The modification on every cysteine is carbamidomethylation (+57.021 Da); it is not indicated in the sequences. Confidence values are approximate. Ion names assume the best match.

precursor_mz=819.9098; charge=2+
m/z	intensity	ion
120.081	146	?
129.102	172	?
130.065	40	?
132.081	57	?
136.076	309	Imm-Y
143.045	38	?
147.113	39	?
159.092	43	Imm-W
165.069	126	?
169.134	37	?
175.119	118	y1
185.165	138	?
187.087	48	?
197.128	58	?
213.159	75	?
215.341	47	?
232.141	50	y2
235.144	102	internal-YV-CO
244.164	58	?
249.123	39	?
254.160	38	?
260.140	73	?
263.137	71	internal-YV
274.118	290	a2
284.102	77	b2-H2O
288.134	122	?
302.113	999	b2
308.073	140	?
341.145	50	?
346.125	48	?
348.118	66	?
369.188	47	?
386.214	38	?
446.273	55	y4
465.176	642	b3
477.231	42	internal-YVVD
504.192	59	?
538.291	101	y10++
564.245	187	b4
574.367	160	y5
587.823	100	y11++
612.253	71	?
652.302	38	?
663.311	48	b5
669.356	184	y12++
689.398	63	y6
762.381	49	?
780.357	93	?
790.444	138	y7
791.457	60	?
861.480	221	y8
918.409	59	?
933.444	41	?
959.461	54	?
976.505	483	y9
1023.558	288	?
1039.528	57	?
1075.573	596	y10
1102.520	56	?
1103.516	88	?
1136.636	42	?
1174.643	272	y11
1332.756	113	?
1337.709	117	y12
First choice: DWYVVDATDKTLGR
Assignment confidence: 99%
Modifications: none
Chemical formula: C73H111N19O24
Theoretical neutral mass: 1637.8049 Da
Mass error: +0.1 ppm
Intensity explained: 65%
Cleavages seen: 11 of 13
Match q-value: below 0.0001
Measured neutral mass: 1637.805 Da

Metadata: For digestion, trypsin was used. Acquisition: HCD on Q Exactive HF-X.